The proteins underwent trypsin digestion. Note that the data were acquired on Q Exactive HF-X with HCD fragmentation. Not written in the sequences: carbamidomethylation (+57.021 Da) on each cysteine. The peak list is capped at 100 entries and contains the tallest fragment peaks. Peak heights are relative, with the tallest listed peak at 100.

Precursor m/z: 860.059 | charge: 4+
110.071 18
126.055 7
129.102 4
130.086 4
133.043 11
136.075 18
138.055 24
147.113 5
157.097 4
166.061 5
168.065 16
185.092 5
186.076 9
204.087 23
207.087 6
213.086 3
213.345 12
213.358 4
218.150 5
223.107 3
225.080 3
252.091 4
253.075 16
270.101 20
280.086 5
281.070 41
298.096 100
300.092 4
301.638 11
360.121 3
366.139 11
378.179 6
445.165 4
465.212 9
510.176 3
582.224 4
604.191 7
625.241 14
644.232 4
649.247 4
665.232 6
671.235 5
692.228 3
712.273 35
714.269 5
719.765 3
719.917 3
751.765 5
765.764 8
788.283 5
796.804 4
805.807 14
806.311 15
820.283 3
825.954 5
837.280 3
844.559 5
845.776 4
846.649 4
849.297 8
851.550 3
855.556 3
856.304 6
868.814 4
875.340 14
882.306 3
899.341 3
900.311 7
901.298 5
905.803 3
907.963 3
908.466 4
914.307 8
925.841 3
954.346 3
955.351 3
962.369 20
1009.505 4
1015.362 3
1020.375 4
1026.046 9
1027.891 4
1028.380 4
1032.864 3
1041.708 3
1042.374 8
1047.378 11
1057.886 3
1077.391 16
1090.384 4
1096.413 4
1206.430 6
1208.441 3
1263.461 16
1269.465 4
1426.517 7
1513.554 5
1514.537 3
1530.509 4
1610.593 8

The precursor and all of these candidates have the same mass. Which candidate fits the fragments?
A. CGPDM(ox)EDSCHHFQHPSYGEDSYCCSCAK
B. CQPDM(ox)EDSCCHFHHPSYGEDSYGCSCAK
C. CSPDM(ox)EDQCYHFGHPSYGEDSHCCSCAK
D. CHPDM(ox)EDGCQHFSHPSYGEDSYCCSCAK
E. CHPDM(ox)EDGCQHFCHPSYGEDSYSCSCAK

E = CHPDM(ox)EDGCQHFCHPSYGEDSYSCSCAK. Series b and y, matched ions: 9 for A, 7 for B, 6 for C, 15 for D and 28 for E.

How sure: 99%
Explained peaks:
imm(H) 110.07
y1-H2O 129.10
y1-NH3 130.09
a1 133.04
imm(Y) 136.08
y1 147.11
internal-PS-CO 157.10
internal-PS 185.09
internal-PD 213.09
y2 218.15
a2 270.10
b2-H2O 280.09
b2 298.10
internal-PDM(ox) 360.12
y3 378.18
internal-HFC 445.17
y4 465.21
b4 510.18
internal-HFCH 582.22
internal-PDM(ox)ED 604.19
y5 625.24
internal-PSYGED 649.25
b16^3+ 671.24
b11^2+ 692.23
y6 712.27
b12^2+ 765.76
y14-H2O^2+ 796.80
y14^2+ 805.81
y14^2+ M+1 806.31
b20^3+ 825.95
b7-CH4SO 837.28
b13^2+ 845.78
prec-H2O^4+ 855.56
y7 875.34
b14^2+ 914.31
y16^2+ 954.35
y8 962.37
y17^2+ 1027.89
y26^3+ 1047.38
y9 1077.39
y18^2+ 1096.41
y10 1206.43
y11 1263.46
y12 1426.52
y13 1513.55
b12 1530.51
y14 1610.59